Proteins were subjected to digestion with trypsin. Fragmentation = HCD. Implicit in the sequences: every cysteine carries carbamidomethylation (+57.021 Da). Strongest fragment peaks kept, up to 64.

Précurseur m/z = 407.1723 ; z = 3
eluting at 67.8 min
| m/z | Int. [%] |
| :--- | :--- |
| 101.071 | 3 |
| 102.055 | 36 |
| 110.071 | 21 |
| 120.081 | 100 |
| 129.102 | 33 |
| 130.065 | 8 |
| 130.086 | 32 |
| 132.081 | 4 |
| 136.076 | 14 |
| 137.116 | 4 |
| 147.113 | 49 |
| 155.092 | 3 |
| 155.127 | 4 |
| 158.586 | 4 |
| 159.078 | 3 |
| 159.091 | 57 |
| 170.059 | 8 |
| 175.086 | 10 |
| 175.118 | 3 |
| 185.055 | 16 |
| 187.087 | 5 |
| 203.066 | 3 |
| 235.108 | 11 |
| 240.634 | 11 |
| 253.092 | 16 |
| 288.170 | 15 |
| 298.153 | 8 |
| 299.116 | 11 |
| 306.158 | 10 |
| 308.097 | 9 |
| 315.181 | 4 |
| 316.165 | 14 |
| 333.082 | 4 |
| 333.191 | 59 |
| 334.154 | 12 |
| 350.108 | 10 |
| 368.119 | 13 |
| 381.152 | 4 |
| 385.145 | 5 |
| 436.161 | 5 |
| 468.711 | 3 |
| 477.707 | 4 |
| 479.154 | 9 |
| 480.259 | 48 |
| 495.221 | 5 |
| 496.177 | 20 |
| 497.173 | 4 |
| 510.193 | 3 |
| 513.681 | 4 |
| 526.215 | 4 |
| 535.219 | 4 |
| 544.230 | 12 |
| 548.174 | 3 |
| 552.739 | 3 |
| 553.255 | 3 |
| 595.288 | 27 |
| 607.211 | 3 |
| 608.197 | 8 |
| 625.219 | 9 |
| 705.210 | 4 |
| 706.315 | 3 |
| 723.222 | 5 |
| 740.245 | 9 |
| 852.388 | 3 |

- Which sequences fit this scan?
  N(+0.98)DHQEDFWK, secure

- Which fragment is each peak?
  {"imm(F)": 120.081, "y2": 333.191, "imm(W)": 159.091, "y1": 147.113, "y3": 480.259, "imm(E)": 102.055, "y1-H2O": 129.102, "y1-NH3": 130.086, "y4": 595.288, "imm(H)": 110.071, "b4": 496.177, "DH internal": 253.092, "y2-NH3": 316.165, "b3": 368.119, "y8-NH3^2": 544.230, "FW internal": 334.154, "y3^2": 240.634, "FW-CO internal": 306.158, "b3-H2O": 350.108, "b6": 740.245, "b5": 625.219, "b4-NH3": 479.154, "b5-NH3": 608.197, "b6-NH3": 723.222, "DHQ internal": 381.152, "y2-H2O": 315.181, "y2-NH3^2": 158.586, "y6": 852.388, "a2": 203.066, "y5-H2O": 706.315, "imm(Q)": 101.071, "y8^2": 552.739, "DHQE internal": 510.193, "b5-H2O": 607.211}

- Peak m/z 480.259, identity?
  Ion y3 is the peak at m/z 480.259: the last 3 residues (FWK), charge 1+.

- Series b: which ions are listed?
  b3, b4, b5 and b6.

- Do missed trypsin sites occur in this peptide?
  Missed cleavages: none.

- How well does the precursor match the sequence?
  Using the theoretical m/z of 407.1720, one obtains an error of +0.7 ppm.